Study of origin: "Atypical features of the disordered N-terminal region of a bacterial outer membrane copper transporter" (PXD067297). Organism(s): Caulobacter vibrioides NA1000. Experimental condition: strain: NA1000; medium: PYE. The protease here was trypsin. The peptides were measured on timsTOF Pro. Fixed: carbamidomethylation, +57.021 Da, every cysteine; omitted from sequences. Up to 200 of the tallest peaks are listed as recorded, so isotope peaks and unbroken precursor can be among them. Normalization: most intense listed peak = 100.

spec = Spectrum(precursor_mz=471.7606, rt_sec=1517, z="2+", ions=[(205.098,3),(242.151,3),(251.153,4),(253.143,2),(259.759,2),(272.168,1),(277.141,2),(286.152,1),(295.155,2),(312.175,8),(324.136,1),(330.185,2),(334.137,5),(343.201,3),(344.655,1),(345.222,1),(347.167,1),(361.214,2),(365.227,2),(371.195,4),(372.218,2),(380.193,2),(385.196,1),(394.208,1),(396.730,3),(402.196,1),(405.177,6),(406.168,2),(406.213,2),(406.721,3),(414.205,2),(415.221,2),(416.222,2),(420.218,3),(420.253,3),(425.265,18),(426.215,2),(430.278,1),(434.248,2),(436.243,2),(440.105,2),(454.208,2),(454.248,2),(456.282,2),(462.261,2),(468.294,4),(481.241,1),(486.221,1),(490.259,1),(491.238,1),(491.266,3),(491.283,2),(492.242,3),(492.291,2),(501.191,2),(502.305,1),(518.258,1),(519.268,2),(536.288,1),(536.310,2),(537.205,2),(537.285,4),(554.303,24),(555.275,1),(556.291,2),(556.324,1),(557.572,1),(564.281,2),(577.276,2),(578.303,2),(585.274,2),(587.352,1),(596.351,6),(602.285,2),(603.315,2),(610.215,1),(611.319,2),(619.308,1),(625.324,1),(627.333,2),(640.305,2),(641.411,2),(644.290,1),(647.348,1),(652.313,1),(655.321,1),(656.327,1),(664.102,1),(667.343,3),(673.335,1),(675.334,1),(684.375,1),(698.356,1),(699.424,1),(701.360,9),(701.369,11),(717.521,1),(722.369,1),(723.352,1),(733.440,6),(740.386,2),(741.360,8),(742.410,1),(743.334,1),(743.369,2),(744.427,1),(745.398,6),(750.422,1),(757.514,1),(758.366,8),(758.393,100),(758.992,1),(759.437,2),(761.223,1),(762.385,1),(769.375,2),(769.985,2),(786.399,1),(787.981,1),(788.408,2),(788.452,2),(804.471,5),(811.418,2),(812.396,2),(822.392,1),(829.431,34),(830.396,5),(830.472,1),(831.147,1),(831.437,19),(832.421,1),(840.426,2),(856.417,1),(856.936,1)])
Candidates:
1. LAGFEIHR (firm, 99%)
Modifications: none
Elemental formula: C43H67N13O11
Theoretical neutral mass: 941.5083 Da
Precursor mass error: -1.8 ppm
Bond coverage: 6 of 7
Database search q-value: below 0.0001
Neutral mass: 941.507 Da
Order not fixed by the main ion series: H7-R8
Fragment ions: 312.175 y2; 425.265 y3; 554.303 y4; 701.369 y5; 758.393 y6; 829.431 y7; 415.221 y7++; 242.151 b3; 518.258 b5; 295.155 y2-NH3; 536.288 y4-H2O; 537.285 y4-NH3; 740.386 y6-H2O; 741.360 y6-NH3; 371.195 y6-NH3++; 811.418 y7-H2O; 812.396 y7-NH3; 406.213 y7-H2O++; 205.098 int. GF; 334.137 int. GFE; 380.193 int. EIH; 405.177 int. AGFE
Likely co-fragmented peptide: HAGAIFLGR [z=2] - 345.222 y3; 492.291 y4; 733.440 y7; 804.471 y8